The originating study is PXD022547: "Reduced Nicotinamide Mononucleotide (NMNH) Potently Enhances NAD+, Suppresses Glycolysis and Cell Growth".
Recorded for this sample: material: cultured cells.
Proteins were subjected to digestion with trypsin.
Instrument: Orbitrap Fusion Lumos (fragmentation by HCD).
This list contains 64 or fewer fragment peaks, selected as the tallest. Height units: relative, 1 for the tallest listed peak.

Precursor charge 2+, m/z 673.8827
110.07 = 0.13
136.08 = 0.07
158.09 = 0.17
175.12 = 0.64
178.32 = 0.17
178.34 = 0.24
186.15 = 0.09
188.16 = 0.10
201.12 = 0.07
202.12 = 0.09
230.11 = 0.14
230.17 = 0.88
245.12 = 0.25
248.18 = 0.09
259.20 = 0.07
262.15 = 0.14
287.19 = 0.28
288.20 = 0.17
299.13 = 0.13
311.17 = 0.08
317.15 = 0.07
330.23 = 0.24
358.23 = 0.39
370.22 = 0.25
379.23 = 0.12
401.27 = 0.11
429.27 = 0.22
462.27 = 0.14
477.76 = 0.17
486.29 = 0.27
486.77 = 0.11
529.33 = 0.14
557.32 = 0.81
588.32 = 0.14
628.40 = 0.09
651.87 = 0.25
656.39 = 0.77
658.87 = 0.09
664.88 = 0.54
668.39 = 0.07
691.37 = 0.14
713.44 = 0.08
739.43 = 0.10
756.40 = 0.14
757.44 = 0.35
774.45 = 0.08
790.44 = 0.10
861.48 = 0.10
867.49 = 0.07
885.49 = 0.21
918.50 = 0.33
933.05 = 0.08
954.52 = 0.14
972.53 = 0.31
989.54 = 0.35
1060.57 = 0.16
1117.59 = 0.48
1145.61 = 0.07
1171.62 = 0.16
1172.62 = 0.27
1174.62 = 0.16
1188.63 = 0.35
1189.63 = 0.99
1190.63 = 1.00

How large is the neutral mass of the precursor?
From (m/z − 1.00728) × 2 we get 1345.751 Da.

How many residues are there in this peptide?
The peptide is 12 residues long.

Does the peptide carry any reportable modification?
Yes, it has a TMT 6/10/11-plex tag on the N-terminus.

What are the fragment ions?
- y1-NH3, 158.09
- y1, 175.12
- internal VT, 201.12
- internal TQ-CO, 202.12
- internal TQ, 230.11
- tag ion, 230.17
- y2-NH3, 245.12
- a1, 259.20
- y2, 262.15
- b1, 287.19
- internal TQS-H2O, 299.13
- internal TQS, 317.15
- a2, 330.23
- b2, 358.23
- a3, 401.27
- b3, 429.27
- y4, 462.27
- b4, 486.29
- a5, 529.33
- b5, 557.32
- a6, 628.40
- b6, 656.39
- precursor-H2O^2, 664.88
- y6, 691.37
- b7-H2O, 739.43
- b7, 757.44
- y7, 790.44
- y8, 861.48
- b8-H2O, 867.49
- b8, 885.49
- y9, 918.50
- b9-H2O, 954.52
- b9, 972.53
- y10, 989.54
- y11, 1060.57

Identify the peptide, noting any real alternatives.
(tmt)-GAAGAVTQSLSR (prob. 99%)

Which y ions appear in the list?
y1, y2, y4, y6, y7, y8, y9, y10 and y11.

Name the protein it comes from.
Transcription initiation factor TFIID subunit 4 (TAF4, O00268), residues 403 to 414.

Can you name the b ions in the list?
b1, b2, b3, b4, b5, b6, b7, b8 and b9.